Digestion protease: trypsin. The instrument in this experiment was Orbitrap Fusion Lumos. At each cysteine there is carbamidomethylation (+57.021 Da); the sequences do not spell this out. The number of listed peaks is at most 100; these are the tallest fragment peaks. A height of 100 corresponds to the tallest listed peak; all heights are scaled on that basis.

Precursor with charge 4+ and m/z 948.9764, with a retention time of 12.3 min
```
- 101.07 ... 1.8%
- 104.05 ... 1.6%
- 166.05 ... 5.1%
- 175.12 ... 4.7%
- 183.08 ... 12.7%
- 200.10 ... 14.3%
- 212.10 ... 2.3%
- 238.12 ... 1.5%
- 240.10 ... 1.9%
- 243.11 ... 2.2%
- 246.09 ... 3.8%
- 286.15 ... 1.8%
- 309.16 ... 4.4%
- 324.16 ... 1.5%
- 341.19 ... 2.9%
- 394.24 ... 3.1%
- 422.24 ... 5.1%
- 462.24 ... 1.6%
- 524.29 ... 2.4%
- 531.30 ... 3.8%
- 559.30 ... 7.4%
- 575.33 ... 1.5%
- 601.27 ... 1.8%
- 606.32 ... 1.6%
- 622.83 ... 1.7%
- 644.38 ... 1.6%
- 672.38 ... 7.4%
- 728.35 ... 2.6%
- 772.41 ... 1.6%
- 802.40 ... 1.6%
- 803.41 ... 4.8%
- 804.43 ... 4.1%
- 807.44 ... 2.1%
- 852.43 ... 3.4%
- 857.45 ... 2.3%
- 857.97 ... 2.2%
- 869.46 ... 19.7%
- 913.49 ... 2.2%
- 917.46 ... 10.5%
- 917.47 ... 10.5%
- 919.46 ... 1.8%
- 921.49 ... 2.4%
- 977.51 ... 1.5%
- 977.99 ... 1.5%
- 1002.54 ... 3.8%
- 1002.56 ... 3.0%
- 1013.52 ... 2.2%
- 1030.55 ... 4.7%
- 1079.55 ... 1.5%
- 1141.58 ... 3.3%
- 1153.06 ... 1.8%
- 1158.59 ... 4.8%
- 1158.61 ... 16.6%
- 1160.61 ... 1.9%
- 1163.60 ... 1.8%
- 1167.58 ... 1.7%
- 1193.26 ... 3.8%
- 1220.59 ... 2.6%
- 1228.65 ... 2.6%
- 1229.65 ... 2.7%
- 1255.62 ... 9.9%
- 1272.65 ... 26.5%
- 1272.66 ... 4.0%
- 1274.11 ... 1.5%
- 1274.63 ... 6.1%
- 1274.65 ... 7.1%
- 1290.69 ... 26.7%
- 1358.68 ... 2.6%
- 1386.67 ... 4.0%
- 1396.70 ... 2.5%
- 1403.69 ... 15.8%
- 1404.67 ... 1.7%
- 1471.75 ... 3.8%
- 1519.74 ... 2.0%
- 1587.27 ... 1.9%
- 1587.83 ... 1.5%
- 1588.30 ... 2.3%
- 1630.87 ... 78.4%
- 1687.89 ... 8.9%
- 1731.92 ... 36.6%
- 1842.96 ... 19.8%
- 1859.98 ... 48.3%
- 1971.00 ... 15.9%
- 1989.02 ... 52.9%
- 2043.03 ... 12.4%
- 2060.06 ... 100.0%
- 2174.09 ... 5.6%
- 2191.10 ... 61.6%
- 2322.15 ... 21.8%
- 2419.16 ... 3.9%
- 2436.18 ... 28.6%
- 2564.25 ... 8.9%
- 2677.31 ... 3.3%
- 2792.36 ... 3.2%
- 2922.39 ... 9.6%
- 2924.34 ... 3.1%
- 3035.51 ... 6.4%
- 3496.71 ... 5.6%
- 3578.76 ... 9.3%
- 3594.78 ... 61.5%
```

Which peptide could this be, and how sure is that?
AQPPNLHLMNLQNMMAEQTPSRPPNLPGQQGVQR (prob. 0.99)

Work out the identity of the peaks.
m/z 101.07: imm(Q)
m/z 104.05: imm(M)
m/z 175.12: y1
m/z 183.08: b2-NH3
m/z 200.10: b2
m/z 212.10: PN internal
m/z 243.11: QN internal
m/z 246.09: MN internal
m/z 286.15: y2-NH3
m/z 309.16: PPN internal
m/z 341.19: PSR internal
m/z 422.24: PPNL internal
m/z 462.24: PNLH internal
m/z 559.30: PPNLH internal
m/z 575.33: PNLHL internal
m/z 606.32: b11-H2O++
m/z 672.38: PPNLHL internal
m/z 772.41: y7
m/z 807.44: y15-NH3++
m/z 852.43: y8-NH3
m/z 857.45: y16-H2O++
m/z 869.46: y8
m/z 921.49: y17-H2O++
m/z 1079.55: y10-NH3
m/z 1153.06: y21-NH3++
m/z 1229.65: b11
m/z 1274.11: y23-NH3++
m/z 1290.69: y12
m/z 1471.75: b13
m/z 1630.87: y15
m/z 1731.92: y16
m/z 1842.96: y17-NH3
m/z 1859.98: y17
m/z 1971.00: y18-H2O
m/z 1989.02: y18
m/z 2043.03: y19-NH3
m/z 2060.06: y19
m/z 2174.09: y20-NH3
m/z 2191.10: y20
m/z 2322.15: y21
m/z 2419.16: y22-NH3
m/z 2436.18: y22
m/z 2564.25: y23
m/z 2677.31: y24
m/z 2922.39: y26
m/z 3035.51: y27
m/z 3496.71: y31